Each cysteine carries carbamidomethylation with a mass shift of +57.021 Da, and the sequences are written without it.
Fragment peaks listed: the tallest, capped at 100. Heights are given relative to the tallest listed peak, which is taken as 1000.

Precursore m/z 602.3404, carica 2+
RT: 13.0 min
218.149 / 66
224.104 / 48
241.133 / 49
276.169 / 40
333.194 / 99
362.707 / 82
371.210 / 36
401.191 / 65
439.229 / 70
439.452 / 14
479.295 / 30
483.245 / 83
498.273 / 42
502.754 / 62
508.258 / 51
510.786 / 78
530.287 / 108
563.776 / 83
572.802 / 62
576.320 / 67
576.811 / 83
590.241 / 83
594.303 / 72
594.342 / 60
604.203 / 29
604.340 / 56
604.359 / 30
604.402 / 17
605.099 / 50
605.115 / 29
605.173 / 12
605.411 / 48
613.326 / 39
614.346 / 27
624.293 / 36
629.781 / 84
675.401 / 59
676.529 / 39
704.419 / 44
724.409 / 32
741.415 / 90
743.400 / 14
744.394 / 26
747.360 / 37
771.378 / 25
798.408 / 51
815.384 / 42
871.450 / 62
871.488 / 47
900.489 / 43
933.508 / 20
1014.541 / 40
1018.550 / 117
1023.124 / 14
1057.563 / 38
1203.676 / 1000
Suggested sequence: GKFKELPADAK
Assignment confidence: 90%
Mods: none
Error: +0.3 ppm
Cleavages seen: 7 of 10
Protein: Succinate--CoA ligase [ADP-forming] subunit beta (sucC, Q57AX2)
Location: 57-67
Measured neutral mass: 1202.666 Da
Matched peaks: 218.149 = y2, 333.194 = b3, 614.346 = y6, 743.400 = y7, 871.488 = b8, 1018.550 = y9, 1057.563 = b10

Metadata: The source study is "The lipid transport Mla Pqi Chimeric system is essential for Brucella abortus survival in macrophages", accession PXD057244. Organism: Brucella abortus. Sample conditions: material: cell lysate; extract: Strep-tag affinity pull-down of MpcA (MagStrep XT beads). Protease for the digest: trypsin. The measurements were made on timsTOF Pro.